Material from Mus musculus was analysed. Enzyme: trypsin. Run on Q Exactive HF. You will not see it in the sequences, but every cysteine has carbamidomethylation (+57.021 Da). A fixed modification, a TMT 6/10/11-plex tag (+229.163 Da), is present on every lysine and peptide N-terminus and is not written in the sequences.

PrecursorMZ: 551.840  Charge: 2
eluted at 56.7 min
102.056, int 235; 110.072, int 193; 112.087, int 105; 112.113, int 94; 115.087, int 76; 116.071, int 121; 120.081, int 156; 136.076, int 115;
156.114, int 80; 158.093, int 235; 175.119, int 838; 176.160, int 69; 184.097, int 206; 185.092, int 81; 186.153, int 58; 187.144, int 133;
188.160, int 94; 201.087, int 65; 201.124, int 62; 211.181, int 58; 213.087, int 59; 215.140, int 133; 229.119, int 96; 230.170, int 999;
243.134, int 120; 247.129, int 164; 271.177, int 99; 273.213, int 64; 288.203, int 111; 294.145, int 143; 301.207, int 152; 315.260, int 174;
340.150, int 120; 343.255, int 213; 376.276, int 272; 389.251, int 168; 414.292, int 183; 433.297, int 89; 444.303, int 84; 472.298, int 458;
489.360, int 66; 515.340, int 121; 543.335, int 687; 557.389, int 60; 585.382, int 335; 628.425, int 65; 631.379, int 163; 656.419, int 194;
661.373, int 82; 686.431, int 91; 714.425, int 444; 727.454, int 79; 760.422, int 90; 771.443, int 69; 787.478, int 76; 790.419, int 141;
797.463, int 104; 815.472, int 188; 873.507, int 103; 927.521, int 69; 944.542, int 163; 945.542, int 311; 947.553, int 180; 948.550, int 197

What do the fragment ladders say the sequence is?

The 2+ precursor at m/z 551.840 corresponds to a neutral mass of 1101.665 Da.

y series | from C-terminus | start H2O + H+ (19.018):
y1 175.119: +156.101 = R
y2 288.203: +113.084 = L/I
y3 389.251: +101.048 = T
y5 631.379: +242.128 = a gap, perhaps E + L/I
y6 760.422: +129.043 = E
Remainder from the last y ion to MH+: 342.25 = L/I with the terminal +229.16

Start at 1.007 (a proton) and follow the b series from the N-terminus:
b1 343.255: +342.248 = L/I with the terminal +229.16
b2 472.298: +129.043 = E
b3 585.382: +113.084 = L/I
b4 714.425: +129.043 = E
b5 815.472: +101.047 = T
Subtracting water and the last b ion from MH+: 269.19 = a gap, perhaps L/I + R

This spectrum was matched to LELETLR, which has a computed mass of 1101.660 Da. The steps do not tell L from I, so the letters chosen there are not shown by the ladders.

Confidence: 98%
Fragment matches: 102.056 = immonium E, 112.087 = immonium R-NH3, 158.093 = y1-NH3, 175.119 = y1, 230.170 = intact tag, 271.177 = y2-NH3, 288.203 = y2, 315.260 = a1, 343.255 = b1, 389.251 = y3, 444.303 = a2, 472.298 = b2, 557.389 = a3, 585.382 = b3, 631.379 = y5, 686.431 = a4, 714.425 = b4, 760.422 = y6, 787.478 = a5, 797.463 = b5-H2O, 815.472 = b5